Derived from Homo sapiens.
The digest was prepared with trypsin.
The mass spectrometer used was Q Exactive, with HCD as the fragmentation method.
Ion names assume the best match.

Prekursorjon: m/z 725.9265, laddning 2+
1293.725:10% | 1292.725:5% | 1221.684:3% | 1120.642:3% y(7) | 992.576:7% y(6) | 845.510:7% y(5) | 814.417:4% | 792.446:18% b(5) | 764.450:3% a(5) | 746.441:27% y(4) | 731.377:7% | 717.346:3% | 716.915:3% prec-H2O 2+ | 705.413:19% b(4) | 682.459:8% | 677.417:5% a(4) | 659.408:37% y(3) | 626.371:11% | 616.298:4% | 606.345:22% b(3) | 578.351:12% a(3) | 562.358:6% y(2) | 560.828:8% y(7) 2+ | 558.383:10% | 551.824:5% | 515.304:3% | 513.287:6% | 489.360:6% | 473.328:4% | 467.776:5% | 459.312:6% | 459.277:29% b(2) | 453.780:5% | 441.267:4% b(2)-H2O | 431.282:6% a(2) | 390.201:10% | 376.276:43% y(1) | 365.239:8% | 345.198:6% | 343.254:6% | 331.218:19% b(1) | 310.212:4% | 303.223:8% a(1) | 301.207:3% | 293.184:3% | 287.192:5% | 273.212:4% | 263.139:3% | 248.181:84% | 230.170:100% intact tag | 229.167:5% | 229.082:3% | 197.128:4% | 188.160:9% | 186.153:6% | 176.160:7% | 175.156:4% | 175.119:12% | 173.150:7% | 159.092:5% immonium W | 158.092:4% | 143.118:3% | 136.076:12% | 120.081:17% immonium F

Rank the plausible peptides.
(+229.16)-TQFVSPWK(+229.16) 99%